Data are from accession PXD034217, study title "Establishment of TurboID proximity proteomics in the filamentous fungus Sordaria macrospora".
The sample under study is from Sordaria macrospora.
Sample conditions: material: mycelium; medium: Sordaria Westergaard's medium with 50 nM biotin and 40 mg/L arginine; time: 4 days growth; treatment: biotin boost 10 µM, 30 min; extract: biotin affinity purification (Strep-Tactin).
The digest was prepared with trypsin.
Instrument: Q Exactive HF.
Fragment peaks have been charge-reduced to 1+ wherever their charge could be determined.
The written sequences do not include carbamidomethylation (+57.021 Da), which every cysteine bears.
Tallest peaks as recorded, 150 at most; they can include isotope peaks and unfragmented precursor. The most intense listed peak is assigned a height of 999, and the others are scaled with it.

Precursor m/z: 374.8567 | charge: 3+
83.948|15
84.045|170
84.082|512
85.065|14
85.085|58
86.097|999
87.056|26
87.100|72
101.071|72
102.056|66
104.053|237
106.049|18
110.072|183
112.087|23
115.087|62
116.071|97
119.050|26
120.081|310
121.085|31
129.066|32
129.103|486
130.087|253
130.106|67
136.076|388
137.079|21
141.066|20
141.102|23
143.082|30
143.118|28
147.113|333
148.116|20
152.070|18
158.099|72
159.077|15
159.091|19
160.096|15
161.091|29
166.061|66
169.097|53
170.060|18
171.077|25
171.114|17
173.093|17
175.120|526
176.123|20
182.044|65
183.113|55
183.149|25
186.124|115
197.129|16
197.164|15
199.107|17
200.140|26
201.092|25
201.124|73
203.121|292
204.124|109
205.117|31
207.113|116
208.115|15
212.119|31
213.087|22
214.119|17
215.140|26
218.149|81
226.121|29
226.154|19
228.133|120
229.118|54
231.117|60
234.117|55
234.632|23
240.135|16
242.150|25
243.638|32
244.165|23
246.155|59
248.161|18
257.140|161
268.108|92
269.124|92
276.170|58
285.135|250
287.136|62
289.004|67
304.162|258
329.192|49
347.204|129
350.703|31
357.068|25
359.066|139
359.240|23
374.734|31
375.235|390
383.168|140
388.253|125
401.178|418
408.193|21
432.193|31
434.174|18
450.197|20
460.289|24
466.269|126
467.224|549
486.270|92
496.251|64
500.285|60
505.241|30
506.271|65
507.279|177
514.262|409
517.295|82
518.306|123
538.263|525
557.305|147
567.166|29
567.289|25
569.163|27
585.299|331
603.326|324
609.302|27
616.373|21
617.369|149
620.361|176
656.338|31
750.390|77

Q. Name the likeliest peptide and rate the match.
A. ERDLAAYER
Confidence in the match: 99%
Alternatives: none in contention

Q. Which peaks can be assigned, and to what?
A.
* 86.10 = immonium L/I
* 467.22 = y3
* 175.12 = y1
* 538.26 = y4
* 401.18 = b3
* 514.26 = b4
* 136.08 = immonium Y
* 585.30 = b5
* 304.16 = y2
* 84.05 = immonium E-H2O
* 557.31 = a5
* 383.17 = b3-H2O
* 269.12 = b2-NH3
* 486.27 = a4
* 87.10 = immonium L/I isotope
* 102.06 = a1
* 496.25 = b4-H2O
* 287.14 = y2-NH3
* 234.12 = y3++
* 656.34 = b6
* 609.30 = y5
* 567.29 = b5-H2O
* 201.09 = b3++
* 112.09 = immonium R-NH3
* 137.08 = immonium Y isotope
* 176.12 = y1 isotope
* 450.20 = y3-NH3

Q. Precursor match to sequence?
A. Error +1.5 ppm vs. calculated m/z 374.8561.

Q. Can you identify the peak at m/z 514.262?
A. mz=514.262; ion=b4; description=the first 4 residues (ERDL), charge 1+